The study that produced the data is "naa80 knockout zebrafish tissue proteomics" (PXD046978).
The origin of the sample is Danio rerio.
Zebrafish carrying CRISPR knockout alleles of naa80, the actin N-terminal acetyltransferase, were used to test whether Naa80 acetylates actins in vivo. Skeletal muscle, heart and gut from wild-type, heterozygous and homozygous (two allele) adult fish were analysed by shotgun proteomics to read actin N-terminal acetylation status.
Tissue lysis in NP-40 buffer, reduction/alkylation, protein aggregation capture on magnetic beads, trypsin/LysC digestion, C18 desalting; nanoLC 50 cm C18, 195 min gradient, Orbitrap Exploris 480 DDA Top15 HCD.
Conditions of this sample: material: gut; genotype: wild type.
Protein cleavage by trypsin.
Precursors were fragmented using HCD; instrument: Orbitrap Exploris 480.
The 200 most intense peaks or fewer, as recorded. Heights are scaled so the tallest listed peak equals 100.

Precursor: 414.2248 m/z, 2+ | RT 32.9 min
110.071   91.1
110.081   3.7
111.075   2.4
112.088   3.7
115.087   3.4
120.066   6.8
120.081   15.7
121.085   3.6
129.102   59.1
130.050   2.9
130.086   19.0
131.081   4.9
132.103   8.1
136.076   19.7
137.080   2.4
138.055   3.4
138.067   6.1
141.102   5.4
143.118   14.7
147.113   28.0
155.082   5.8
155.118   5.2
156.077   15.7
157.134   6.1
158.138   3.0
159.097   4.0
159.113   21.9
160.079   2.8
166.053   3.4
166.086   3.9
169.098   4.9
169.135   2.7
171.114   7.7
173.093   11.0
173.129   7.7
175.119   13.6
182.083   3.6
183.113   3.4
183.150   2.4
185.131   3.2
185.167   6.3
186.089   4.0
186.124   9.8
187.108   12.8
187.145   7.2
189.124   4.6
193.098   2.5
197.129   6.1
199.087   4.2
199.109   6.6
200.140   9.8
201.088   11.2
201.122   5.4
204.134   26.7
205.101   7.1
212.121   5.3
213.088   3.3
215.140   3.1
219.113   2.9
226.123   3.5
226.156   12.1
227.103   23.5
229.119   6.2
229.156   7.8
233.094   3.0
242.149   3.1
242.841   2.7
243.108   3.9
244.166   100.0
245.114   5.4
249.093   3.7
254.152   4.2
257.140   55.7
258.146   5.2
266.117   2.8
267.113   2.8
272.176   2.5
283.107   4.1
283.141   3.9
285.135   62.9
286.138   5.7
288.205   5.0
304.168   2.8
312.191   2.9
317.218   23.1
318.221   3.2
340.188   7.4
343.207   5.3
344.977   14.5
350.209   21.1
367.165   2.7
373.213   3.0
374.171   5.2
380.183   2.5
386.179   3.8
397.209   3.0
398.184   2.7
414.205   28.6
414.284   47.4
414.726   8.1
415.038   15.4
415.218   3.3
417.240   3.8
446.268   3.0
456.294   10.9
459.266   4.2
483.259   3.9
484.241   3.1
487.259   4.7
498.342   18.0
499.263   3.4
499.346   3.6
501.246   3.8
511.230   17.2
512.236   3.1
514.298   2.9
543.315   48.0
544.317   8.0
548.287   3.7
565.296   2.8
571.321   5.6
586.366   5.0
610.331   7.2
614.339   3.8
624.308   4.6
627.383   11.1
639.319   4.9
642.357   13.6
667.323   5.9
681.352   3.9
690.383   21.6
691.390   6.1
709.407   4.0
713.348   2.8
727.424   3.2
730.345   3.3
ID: HFPEIGK (confidence 99%)
PTMs: none; Formula: C39H58N10O10; Intensity explained: 40%; Precursor neutral mass: 826.435 Da; Order not shown by the fragments: P3-E4
Fragment annotation:
- 110.071: imm. H
- 111.075: imm. H M+1
- 120.081: imm. F
- 121.085: imm. F M+1
- 129.102: y1-H2O
- 130.086: y1-NH3
- 147.113: y1
- 186.124: y2-H2O
- 187.108: y2-NH3
- 204.134: y2
- 257.140: a2
- 258.146: a2 M+1
- 285.135: b2
- 286.138: b2 M+1
- 317.218: y3
- 318.221: y3 M+1
- 340.188: internal PEI
- 374.171: internal FPE
- 397.209: internal PEIG
- 487.259: internal FPEI
- 511.230: b4
- 512.236: b4 M+1
- 543.315: y5
- 544.317: y5 M+1
- 624.308: b5
- 690.383: y6
- 691.390: y6 M+1